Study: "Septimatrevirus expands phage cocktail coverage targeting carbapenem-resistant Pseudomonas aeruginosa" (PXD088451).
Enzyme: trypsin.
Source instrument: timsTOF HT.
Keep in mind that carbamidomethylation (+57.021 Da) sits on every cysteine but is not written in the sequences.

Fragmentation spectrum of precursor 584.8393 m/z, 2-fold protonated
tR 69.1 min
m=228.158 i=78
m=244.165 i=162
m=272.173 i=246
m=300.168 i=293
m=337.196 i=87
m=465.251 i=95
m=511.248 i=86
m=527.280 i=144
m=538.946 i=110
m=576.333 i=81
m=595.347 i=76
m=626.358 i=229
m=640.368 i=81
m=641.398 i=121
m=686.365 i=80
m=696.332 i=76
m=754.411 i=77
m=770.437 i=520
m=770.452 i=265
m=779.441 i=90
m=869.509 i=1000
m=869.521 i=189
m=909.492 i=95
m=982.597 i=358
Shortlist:
1) WLVEQGLVPK - 99%
Molecular formula: C56H89N13O14
Precursor mass error: -1.0 ppm
Intensity explained: 62%
Bond coverage: 5 of 9
Precursor neutral mass: 1167.664 Da
Interpreted peaks: 869.509 = y8; 770.437 = y7; 982.597 = y9; 300.168 = b2; 272.173 = a2; 244.165 = y2; 641.398 = y6; 576.333 = precursor-NH3++; 696.332 = b6-NH3